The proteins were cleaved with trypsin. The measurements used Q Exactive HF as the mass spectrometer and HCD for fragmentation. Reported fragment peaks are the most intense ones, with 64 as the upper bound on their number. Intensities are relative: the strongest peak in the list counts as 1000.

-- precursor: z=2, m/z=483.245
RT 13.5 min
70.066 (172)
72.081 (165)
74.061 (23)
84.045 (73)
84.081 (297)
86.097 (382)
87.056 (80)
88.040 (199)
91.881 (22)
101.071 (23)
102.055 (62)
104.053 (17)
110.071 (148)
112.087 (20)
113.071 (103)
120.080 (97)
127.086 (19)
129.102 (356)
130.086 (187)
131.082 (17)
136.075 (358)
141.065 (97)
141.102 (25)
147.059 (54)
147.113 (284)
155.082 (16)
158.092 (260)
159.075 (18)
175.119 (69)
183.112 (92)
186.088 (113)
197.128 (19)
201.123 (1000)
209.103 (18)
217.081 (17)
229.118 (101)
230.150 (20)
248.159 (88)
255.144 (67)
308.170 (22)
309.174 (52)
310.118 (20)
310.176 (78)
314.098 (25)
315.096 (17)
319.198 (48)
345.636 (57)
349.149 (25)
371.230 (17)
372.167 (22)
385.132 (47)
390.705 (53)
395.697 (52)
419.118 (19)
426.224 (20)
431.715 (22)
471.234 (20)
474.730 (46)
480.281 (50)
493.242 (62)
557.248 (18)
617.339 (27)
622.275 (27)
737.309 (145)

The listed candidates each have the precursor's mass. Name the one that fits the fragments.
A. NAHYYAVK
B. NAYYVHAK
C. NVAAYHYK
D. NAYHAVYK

Answer: D, NAYHAVYK. The counts of b and y ions that match are 5 for A, 7 for B, 3 for C and 10 for D.

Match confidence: 99%
Fragment matches:
m/z 147.113: y(1)
m/z 310.176: y(2)
m/z 480.281: y(4)
m/z 617.339: y(5)
m/z 309.174: y(5)²⁺
m/z 390.705: y(6)²⁺
m/z 426.224: y(7)²⁺
m/z 186.088: b(2)
m/z 349.149: b(3)
m/z 557.248: b(5)
m/z 129.102: y(1)-H2O
m/z 130.086: y(1)-NH3
m/z 87.056: a(1)
m/z 158.092: a(2)
m/z 474.730: prec-NH3²⁺
m/z 308.170: internal-HAV
m/z 372.167: internal-AYH
m/z 471.234: internal-YHAV
m/z 72.081: imm V
m/z 84.081: imm K-NH3
m/z 110.071: imm H
m/z 136.075: imm Y